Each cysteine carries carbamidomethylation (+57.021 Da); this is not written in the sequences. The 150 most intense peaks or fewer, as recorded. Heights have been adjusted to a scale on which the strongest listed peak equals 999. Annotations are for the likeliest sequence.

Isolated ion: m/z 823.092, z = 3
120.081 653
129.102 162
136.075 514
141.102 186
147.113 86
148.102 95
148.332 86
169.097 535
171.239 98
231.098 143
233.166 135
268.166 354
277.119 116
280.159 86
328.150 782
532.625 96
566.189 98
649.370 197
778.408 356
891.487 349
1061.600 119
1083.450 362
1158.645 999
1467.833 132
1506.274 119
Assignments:
  1158.65 y11
  120.08 imm. F
  169.10 int(PA)
  1083.45 b8
  778.41 y7
  268.17 int(PAV)
  891.49 y8
  649.37 y6
  141.10 int(PA-CO)
  129.10 y1-H2O
  233.17 a2
  1061.60 y10
  277.12 int(EF)
  566.19 int(ECEF)
  147.11 y1
Matches:
  FLQECEFEIIPAVLEGFLQGK - 0.90
Modifications: only the fixed ones; Molecular formula: C115H175N25O33S; Share of listed intensity explained: 69%; Cleavages seen: 7 of 20; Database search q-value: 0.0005; From protein: Tim44-like domain-containing protein (NEMVEDRAFT_v1g41423, A7SUW6); Neutral mass: 2466.254 Da; Order not fixed by the main ion series: F1-E8, A12-V13, G16-G20

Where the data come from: This one is from Nematostella vectensis. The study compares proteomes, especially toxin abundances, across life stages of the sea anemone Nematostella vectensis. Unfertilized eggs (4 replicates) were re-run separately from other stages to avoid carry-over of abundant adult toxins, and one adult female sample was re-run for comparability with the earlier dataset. Peptides were produced with trypsin as the protease. Note that the instrument was Q Exactive. Fragment peaks have been charge-reduced to 1+ wherever their charge could be determined.